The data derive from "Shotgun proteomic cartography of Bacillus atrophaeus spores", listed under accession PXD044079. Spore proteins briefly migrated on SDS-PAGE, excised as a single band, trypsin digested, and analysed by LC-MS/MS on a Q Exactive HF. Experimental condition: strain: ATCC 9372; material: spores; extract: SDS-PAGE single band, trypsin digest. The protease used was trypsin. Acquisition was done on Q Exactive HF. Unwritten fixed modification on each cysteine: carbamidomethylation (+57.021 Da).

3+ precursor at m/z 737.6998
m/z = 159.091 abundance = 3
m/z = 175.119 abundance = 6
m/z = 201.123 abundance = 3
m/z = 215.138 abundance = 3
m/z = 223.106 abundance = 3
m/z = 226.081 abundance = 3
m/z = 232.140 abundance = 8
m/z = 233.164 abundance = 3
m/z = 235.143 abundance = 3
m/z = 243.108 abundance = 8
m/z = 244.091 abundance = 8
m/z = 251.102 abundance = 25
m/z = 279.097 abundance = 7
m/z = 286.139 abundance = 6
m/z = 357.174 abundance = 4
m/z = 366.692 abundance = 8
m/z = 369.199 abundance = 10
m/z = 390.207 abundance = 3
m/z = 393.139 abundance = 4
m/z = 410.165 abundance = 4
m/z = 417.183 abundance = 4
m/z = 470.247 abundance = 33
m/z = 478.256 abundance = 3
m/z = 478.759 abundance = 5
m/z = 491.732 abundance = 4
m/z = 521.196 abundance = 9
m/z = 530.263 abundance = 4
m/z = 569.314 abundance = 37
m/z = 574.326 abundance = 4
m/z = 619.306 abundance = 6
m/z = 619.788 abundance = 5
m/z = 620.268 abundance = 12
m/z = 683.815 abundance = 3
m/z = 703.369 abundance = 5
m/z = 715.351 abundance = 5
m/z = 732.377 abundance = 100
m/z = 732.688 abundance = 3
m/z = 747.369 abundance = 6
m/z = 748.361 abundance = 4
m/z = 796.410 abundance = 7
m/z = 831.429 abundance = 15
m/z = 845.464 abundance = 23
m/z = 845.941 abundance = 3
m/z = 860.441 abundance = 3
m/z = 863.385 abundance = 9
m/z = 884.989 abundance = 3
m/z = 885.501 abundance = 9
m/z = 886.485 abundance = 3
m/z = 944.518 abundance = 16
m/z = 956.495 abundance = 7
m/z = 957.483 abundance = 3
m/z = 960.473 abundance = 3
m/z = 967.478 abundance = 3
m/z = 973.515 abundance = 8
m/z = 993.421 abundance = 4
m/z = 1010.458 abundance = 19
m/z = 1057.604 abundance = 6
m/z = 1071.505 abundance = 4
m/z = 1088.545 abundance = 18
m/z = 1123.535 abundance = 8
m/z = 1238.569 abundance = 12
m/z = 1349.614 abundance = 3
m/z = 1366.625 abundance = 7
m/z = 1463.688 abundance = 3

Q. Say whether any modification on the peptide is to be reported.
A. Negative.

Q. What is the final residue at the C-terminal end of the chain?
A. R, that is, arginine.

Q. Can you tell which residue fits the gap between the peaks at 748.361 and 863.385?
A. Between the peaks lies a gap of 115.024, matching aspartate (D), for which the residue mass is 115.027.

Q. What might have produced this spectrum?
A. {"DYNQVKDFIDQIYVTHGR": "99%"}

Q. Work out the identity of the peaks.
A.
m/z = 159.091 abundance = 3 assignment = unknown
m/z = 175.119 abundance = 6 assignment = y1
m/z = 201.123 abundance = 3 assignment = int(VT)
m/z = 215.138 abundance = 3 assignment = unknown
m/z = 223.106 abundance = 3 assignment = unknown
m/z = 226.081 abundance = 3 assignment = unknown
m/z = 232.140 abundance = 8 assignment = y2
m/z = 233.164 abundance = 3 assignment = unknown
m/z = 235.143 abundance = 3 assignment = unknown
m/z = 243.108 abundance = 8 assignment = int(NQ)
m/z = 244.091 abundance = 8 assignment = int(DQ)
m/z = 251.102 abundance = 25 assignment = a2
m/z = 279.097 abundance = 7 assignment = b2
m/z = 286.139 abundance = 6 assignment = unknown
m/z = 357.174 abundance = 4 assignment = int(IDQ)
m/z = 366.692 abundance = 8 assignment = y6 2+
m/z = 369.199 abundance = 10 assignment = y3
m/z = 390.207 abundance = 3 assignment = unknown
m/z = 393.139 abundance = 4 assignment = b3
m/z = 410.165 abundance = 4 assignment = unknown
m/z = 417.183 abundance = 4 assignment = unknown
m/z = 470.247 abundance = 33 assignment = y4
m/z = 478.256 abundance = 3 assignment = y8-H2O 2+
m/z = 478.759 abundance = 5 assignment = unknown
m/z = 491.732 abundance = 4 assignment = unknown
m/z = 521.196 abundance = 9 assignment = b4
m/z = 530.263 abundance = 4 assignment = unknown
m/z = 569.314 abundance = 37 assignment = y5
m/z = 574.326 abundance = 4 assignment = unknown
m/z = 619.306 abundance = 6 assignment = unknown
m/z = 619.788 abundance = 5 assignment = b10 2+
m/z = 620.268 abundance = 12 assignment = b5
m/z = 683.815 abundance = 3 assignment = b11 2+
m/z = 703.369 abundance = 5 assignment = unknown
m/z = 715.351 abundance = 5 assignment = y6-NH3
m/z = 732.377 abundance = 100 assignment = y6
m/z = 732.688 abundance = 3 assignment = unknown
m/z = 747.369 abundance = 6 assignment = unknown
m/z = 748.361 abundance = 4 assignment = b6
m/z = 796.410 abundance = 7 assignment = y13 2+
m/z = 831.429 abundance = 15 assignment = unknown
m/z = 845.464 abundance = 23 assignment = y7
m/z = 845.941 abundance = 3 assignment = y14 2+
m/z = 860.441 abundance = 3 assignment = unknown
m/z = 863.385 abundance = 9 assignment = b7
m/z = 884.989 abundance = 3 assignment = unknown
m/z = 885.501 abundance = 9 assignment = unknown
m/z = 886.485 abundance = 3 assignment = unknown
m/z = 944.518 abundance = 16 assignment = unknown
m/z = 956.495 abundance = 7 assignment = y8-NH3
m/z = 957.483 abundance = 3 assignment = unknown
m/z = 960.473 abundance = 3 assignment = unknown
m/z = 967.478 abundance = 3 assignment = unknown
m/z = 973.515 abundance = 8 assignment = y8
m/z = 993.421 abundance = 4 assignment = b8-NH3
m/z = 1010.458 abundance = 19 assignment = b8
m/z = 1057.604 abundance = 6 assignment = unknown
m/z = 1071.505 abundance = 4 assignment = unknown
m/z = 1088.545 abundance = 18 assignment = y9
m/z = 1123.535 abundance = 8 assignment = b9
m/z = 1238.569 abundance = 12 assignment = b10
m/z = 1349.614 abundance = 3 assignment = unknown
m/z = 1366.625 abundance = 7 assignment = b11
m/z = 1463.688 abundance = 3 assignment = unknown

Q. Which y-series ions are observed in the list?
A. y1, y2, y3, y4, y5, y6, y7, y8, y9, y13 and y14.

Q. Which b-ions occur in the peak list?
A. b2, b3, b4, b5, b6, b7, b8, b9, b10 and b11.